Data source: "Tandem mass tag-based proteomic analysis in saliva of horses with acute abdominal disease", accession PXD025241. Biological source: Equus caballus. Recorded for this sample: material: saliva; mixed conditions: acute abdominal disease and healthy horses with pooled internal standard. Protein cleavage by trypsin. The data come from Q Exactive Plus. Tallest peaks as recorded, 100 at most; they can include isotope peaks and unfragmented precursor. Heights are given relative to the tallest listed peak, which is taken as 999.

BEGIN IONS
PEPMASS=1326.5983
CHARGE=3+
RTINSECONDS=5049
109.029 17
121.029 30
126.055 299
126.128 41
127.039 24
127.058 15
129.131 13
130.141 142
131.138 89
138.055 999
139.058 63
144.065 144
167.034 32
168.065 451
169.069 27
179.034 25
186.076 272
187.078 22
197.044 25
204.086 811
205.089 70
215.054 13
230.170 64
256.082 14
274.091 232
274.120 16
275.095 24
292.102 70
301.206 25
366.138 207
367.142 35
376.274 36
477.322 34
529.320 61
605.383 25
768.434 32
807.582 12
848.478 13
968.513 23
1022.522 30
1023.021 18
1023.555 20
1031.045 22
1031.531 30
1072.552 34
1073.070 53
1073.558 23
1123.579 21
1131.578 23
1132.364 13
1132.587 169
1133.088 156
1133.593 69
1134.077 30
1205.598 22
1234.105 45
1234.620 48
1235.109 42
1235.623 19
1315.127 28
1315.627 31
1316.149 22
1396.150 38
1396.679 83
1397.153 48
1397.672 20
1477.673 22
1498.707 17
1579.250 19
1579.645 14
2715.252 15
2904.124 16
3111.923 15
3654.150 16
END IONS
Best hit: (tmt)-ALDNSSLYAEYQTK(tmt) plus an N-glycan near 1915 Da; its composition is open, taking the precursor as the M+2 isotope peak 0.90
Observed mass: 3976.773 Da
Peak identities:
126.128 → reporter ion
129.131 → reporter ion
130.141 → reporter ion
131.138 → reporter ion
138.055 → HexNAc fragment
139.058 → HexNAc fragment isotope
144.065 → HexNAc fragment
168.065 → HexNAc-2H2O
169.069 → HexNAc-2H2O isotope
186.076 → HexNAc-H2O
187.078 → HexNAc-H2O isotope
204.086 → HexNAc
205.089 → HexNAc isotope
230.170 → cleaved tag
301.206 → b1+
366.138 → HexHexNAc
367.142 → HexHexNAc isotope
376.274 → y1+
477.322 → y2+
529.320 → b3+
605.383 → y3+
768.434 → y4+
968.513 → y6+
1031.045 → Y0++
1131.578 → y7+
1132.587 → Y1++
1133.088 → Y1++ isotope
1133.593 → Y1++ 2nd isotope
1205.598 → Y1+Fuc++
1234.105 → Y2++